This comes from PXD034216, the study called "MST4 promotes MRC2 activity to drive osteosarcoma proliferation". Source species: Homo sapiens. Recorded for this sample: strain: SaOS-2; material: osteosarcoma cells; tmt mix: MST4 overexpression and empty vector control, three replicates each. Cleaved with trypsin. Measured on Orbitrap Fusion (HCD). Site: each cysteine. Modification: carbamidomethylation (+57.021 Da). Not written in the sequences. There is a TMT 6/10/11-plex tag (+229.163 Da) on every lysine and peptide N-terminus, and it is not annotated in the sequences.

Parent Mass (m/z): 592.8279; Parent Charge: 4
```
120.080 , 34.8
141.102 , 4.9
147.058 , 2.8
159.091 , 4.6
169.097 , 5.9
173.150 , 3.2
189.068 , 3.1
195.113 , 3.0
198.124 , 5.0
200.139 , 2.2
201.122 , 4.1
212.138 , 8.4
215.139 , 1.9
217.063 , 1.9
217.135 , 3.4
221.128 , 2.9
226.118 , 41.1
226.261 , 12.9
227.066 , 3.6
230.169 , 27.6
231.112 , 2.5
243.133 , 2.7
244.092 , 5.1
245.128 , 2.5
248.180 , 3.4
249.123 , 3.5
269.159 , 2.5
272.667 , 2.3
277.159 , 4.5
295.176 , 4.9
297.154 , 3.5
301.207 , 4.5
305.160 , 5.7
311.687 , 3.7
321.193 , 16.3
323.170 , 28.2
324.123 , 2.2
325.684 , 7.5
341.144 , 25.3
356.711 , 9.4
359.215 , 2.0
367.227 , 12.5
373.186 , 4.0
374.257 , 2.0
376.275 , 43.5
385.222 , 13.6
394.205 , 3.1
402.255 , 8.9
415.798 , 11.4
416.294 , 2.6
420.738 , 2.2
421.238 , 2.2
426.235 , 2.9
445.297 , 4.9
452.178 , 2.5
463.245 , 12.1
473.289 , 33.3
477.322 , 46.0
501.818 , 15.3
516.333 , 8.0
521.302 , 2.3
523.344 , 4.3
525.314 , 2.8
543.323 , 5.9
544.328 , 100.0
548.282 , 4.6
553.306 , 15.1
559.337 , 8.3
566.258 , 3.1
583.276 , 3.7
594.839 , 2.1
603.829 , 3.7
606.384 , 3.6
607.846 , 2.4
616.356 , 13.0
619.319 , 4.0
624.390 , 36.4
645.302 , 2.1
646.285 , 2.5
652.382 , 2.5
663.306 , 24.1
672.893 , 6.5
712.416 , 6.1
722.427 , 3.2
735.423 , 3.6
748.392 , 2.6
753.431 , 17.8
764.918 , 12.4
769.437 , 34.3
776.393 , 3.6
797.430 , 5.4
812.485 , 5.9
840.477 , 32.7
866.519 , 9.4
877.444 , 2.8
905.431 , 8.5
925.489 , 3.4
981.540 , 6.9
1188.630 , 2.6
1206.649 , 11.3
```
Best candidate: ATAAPAGAPPQPQDLEFTK
Match probability: 0.99
Modifications: only the fixed ones | Formula: C101[13C]8H172N24[15N]2O32 | Mass error: -0.6 ppm | Bonds covered: 14 of 18 | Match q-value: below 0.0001 | Taxon: Homo sapiens | Residues the ladder does not order: P5-A6, P9-Q11, P12-Q13
Matched peaks: 120.080 [imm. F], 141.102 [int(AP-CO)], 169.097 [int(AP)], 195.113 [int(PP)], 198.124 [int(PQ-CO)], 215.139 [int(LE-CO)], 221.128 [int(FT-CO)], 226.118 [int(PQ)], 230.169 [intact tag], 231.112 [int(FT-H2O)], 243.133 [int(LE)], 244.092 [int(QD)], 249.123 [int(FT)], 297.154 [int(APAG)], 301.207 [b1], 323.170 [int(PPQ)], 341.144 [int(PQD)], 374.257 [a2], 376.275 [y1], 394.205 [int(APPQ)], 402.255 [b2], 445.297 [a3], 473.289 [b3], 477.322 [y2], 516.333 [a4], 544.328 [b4], 548.282 [int(PPQPQ)], 566.258 [int(PQPQD)], 603.829 [y8²⁺], 606.384 [y3-H2O], 624.390 [y3], 663.306 [int(PPQPQD)], 712.416 [b6], 735.423 [y4-H2O], 753.431 [y4], 764.918 [y11²⁺], 769.437 [b7], 812.485 [a8], 840.477 [b8], 866.519 [y5], 981.540 [y6], 1188.630 [y8-H2O], 1206.649 [y8]